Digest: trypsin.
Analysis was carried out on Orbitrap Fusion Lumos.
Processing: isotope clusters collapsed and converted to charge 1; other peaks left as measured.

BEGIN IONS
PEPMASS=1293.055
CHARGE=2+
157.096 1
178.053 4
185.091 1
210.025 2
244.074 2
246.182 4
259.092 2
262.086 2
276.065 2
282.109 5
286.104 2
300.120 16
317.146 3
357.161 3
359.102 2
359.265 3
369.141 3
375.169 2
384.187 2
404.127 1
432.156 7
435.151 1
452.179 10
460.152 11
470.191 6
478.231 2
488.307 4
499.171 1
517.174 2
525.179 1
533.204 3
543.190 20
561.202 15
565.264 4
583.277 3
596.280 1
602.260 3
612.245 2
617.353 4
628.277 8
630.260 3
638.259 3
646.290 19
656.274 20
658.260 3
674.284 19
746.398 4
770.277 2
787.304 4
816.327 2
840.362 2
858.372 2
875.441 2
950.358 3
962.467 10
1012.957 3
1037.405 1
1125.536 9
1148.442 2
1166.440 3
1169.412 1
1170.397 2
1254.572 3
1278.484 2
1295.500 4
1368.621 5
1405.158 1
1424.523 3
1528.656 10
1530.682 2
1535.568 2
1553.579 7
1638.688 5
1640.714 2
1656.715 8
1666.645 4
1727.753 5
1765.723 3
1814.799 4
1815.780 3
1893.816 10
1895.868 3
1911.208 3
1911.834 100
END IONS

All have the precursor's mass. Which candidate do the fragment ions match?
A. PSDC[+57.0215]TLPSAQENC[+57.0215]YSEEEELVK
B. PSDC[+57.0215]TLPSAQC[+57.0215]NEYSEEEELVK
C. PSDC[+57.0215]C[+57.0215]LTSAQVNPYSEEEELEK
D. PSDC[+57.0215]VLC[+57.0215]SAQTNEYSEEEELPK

B = PSDC[+57.0215]TLPSAQC[+57.0215]NEYSEEEELVK.

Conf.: 99%
Matched peaks: [(157.096, "a2"), (185.091, "b2"), (244.074, "int C[+57.0215]T-H2O"), (246.182, "y2"), (259.092, "int EE"), (262.086, "int C[+57.0215]T"), (276.065, "int DC[+57.0215]"), (282.109, "b3-H2O"), (300.120, "b3"), (357.161, "int C[+57.0215]TL-H2O"), (359.265, "y3"), (375.169, "int C[+57.0215]TL"), (384.187, "int PSAQ"), (404.127, "int C[+57.0215]NE"), (432.156, "a4"), (460.152, "b4"), (488.307, "y4"), (533.204, "a5"), (543.190, "b5-H2O"), (561.202, "b5"), (617.353, "y5"), (646.290, "a6"), (656.274, "b6-H2O"), (658.260, "int PSAQC[+57.0215]N"), (674.284, "b6"), (746.398, "y6"), (840.362, "b8-H2O"), (858.372, "b8"), (875.441, "y7"), (962.467, "y8"), (1012.957, "y17++"), (1125.536, "y9"), (1254.572, "y10"), (1368.621, "y11"), (1528.656, "y12"), (1638.688, "y13-H2O"), (1656.715, "y13"), (1727.753, "y14"), (1814.799, "y15"), (1893.816, "y16-H2O"), (1911.834, "y16")]